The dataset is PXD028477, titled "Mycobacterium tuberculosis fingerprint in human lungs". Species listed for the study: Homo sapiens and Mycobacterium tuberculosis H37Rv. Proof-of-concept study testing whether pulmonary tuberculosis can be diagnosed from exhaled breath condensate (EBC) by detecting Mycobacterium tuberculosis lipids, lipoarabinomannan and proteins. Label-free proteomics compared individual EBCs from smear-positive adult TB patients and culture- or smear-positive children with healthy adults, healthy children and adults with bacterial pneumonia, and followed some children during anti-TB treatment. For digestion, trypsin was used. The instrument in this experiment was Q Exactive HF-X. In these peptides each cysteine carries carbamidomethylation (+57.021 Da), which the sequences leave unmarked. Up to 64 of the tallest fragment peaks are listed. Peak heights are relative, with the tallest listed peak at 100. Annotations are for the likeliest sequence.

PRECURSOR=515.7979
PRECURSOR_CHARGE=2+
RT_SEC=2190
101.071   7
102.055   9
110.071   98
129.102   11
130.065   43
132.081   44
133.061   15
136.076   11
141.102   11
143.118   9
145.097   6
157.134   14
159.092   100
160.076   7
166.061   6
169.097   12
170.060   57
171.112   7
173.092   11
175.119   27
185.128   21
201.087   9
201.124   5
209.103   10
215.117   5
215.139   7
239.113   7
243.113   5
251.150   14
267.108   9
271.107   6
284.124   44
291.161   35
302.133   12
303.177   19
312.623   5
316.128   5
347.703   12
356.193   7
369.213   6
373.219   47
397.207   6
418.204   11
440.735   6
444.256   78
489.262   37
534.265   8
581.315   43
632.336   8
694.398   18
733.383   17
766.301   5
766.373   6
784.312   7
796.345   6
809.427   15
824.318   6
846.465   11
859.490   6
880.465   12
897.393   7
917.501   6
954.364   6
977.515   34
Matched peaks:
| m/z | ion |
|---|---|
| 175.12 | y1 |
| 303.18 | y3 |
| 418.20 | y4 |
| 632.34 | y6 |
| 733.38 | y7 |
| 846.47 | y8 |
| 917.50 | y9 |
| 185.13 | b2 |
| 157.13 | a2 |
Best candidate: IALTTLN(+0.98)AGR
Confidence: good, 90%
Molecular formula: C44H79N13O15; Precursor mass error: -0.6 ppm; Matched intensity: 12%; Backbone bonds with an ion: 7 of 9; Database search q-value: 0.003; Protein: Probable acyl-CoA dehydrogenase FadE10 (fadE10, P9WQF7); Position in protein: 282-291; Taxon: Mycobacterium tuberculosis; Observed mass: 1029.581 Da; Order taken from the database: T5-L6, A8-G9